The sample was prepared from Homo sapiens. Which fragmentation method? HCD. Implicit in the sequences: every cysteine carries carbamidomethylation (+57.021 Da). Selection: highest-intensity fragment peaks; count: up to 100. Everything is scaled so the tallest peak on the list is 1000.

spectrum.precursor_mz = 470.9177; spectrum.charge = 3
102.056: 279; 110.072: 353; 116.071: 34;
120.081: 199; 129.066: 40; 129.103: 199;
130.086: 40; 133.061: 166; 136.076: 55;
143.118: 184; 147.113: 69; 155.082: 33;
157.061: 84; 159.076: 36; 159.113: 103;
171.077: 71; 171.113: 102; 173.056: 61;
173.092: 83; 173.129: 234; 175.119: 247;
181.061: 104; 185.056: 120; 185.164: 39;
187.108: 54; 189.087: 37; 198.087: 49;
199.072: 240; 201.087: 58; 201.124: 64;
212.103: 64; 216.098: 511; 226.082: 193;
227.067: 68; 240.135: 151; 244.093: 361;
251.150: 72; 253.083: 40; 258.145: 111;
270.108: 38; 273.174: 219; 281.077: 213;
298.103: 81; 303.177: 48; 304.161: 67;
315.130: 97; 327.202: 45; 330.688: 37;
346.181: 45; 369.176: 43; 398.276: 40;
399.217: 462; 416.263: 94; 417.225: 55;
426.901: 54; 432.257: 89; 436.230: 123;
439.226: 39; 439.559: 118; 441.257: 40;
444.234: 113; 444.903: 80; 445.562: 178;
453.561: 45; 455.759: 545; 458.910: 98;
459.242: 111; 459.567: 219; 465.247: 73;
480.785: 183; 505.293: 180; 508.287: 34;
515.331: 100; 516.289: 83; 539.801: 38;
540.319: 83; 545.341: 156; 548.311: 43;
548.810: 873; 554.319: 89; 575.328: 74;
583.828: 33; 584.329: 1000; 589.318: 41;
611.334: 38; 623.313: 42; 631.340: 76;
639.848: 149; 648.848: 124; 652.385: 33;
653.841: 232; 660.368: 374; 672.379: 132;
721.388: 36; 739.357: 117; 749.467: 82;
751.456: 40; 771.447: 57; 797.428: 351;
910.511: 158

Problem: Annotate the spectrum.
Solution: 175.119 y(1)+ +R, 304.161 y(2)+ +E, 432.257 y(3)+ +K, 545.341 y(4)+ +L, 273.174 y(4)++, 660.368 y(5)+ +N[+0.9840], 330.688 y(5)++, 797.428 y(6)+ +H, 399.217 y(6)++, 910.511 y(7)+ +L, 455.759 y(7)++, 505.293 y(8)++ +V, 548.810 y(9)++ +S, 584.329 y(10)++ +A, 648.848 y(11)++ +E, 244.093 b(2)+ +NE, 315.130 b(3)+ +A, 539.801 y(9)-H2O++, 575.328 y(10)-H2O++, 639.848 y(11)-H2O++, 226.082 b(2)-H2O+, 227.067 b(2)-NH3+, 298.103 b(3)-NH3+, 216.098 a(2)+, 159.076 internal AS, 159.113 internal SV-CO, 173.092 internal EA-CO, 187.108 internal SV, 201.087 internal EA, 240.135 internal KE-H2O, 251.150 internal LH, 258.145 internal KE, 465.247 internal VLHN[+0.9840], 102.056 immonium E, 110.072 immonium H

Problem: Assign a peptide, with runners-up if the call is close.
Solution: NEASVLHN[+0.9840]LKER
Confidence: 99%

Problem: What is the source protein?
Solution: Myosin-9 (MYH9, P35579), residues 93 to 104.

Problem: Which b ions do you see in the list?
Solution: b2 and b3.

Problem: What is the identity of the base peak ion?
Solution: That peak, m/z 584.329, is y(10)++: the last 10 residues (ASVLHNLKER), charge 2+.

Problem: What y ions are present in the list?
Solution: y1, y2, y3, y4, y5, y6, y7, y8, y9, y10 and y11.